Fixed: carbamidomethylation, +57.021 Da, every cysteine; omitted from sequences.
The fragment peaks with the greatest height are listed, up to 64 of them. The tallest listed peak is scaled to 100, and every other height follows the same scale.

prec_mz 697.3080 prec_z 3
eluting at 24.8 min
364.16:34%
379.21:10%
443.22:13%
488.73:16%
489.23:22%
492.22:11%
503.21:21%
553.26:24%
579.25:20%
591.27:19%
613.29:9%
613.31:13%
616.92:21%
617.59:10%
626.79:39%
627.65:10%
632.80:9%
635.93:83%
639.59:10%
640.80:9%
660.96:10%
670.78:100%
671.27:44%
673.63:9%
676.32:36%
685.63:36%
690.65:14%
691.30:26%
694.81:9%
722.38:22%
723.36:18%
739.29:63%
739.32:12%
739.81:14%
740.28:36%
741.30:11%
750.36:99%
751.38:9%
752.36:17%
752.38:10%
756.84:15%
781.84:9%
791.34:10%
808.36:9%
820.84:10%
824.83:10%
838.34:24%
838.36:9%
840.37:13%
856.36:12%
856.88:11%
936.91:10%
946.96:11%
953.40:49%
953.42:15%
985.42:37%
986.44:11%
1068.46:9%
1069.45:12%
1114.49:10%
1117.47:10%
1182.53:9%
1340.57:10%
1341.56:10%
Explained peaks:
y3 +CGK	364.16
y4 +Q	492.22
y5 +S	579.25
y6 +C	739.29
y7 +V	838.36
y8 +F	985.42
y11 +PEE	1340.57
y11++	670.78
y12++ +H	739.32
y13++ +Y	820.84
y14++ +A	856.36
y16++ +GH	953.40
y16+++	635.93
b4	379.21
b6 +AY	613.31
b7 +H	750.36
b9++ +PE	488.73
b10++ +E	553.26
b11++ +F	626.79
b12++ +V	676.32
prec-H2O+++	691.30
internal PEEF	503.21
y11 isotope	1341.56
Sequences that fit: {"ALGHAYHPEEFVCSQCGK": "99%"}
PTMs: only the fixed ones
Calculated mass: 2088.9146 Da
Error: -5.9 ppm
Cleavages seen: 12 of 17
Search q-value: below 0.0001
Species: Homo sapiens
Neutral mass: 2088.902 Da

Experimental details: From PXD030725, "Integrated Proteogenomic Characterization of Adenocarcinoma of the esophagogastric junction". Taxonomy: Homo sapiens. Conditions of this sample: material: esophagogastric junction tissue. Proteins were proteolysed with trypsin. Measured on autoflex.